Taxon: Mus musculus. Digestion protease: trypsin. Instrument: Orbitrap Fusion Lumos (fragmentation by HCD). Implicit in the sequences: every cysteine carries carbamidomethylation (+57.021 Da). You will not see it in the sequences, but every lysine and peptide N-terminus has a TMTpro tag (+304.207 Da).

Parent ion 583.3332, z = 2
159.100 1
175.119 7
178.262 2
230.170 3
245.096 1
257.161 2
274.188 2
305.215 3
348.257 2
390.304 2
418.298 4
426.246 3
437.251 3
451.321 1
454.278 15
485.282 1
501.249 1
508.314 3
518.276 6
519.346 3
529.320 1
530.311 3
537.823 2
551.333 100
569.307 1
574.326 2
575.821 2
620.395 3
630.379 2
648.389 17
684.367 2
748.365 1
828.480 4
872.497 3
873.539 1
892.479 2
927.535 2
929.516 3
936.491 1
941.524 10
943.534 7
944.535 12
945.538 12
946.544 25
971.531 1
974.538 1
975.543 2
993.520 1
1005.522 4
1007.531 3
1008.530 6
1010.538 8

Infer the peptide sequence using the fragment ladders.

The precursor's neutral mass is 1164.652 Da, given m/z 583.3332 and charge 2+.

For the y series, read from the C-terminus and start from water plus a proton (19.018):
y1 175.119: +156.101 = R
y2 274.188: +99.069 = V
y4 518.276: +244.088 = possibly D + E, or M(+15.99) + P (order not shown)
y6 748.365: +230.089 = possibly E + T, or M + V (order not shown)
Intact peptide (MH+) less the final y ion: 417.29 = L/I with the terminal +304.21

The b ions, taken from the N-terminus, build up from a proton (1.007):
b1 418.298: +417.291 = L/I with the terminal +304.21
b2 519.346: +101.048 = T
b3 648.389: +129.043 = E
b5 892.479: +244.090 = possibly M(+15.99) + P (order not shown)
Mass difference, last b ion to MH+ minus H2O: 255.17 = possibly R + V (order not shown)

Together the steps give LTE<gap 244.090>VR, with each open stretch written as its mass. Read L as L or I.

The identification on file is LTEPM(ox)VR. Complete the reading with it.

244.090 Da is PM(ox), whose residues add up to 244.088.
The whole peptide comes to 1164.650 Da, against 1164.652 measured.

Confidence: 99%
Peak assignments: y1 at 175.119, y2 at 274.188, y4 at 518.276, y6 at 748.365, b1 at 418.298, b2 at 519.346, b3 at 648.389, b5 at 892.479, y2-NH3 at 257.161, y4-CH4SO at 454.278, y4-NH3 at 501.249, y6-CH4SO at 684.367, b3-H2O at 630.379, b5-CH4SO at 828.480, a1 at 390.304, a3 at 620.395, p-CH4SO++ at 551.333, p-H2O++ at 574.326, tag ion at 305.215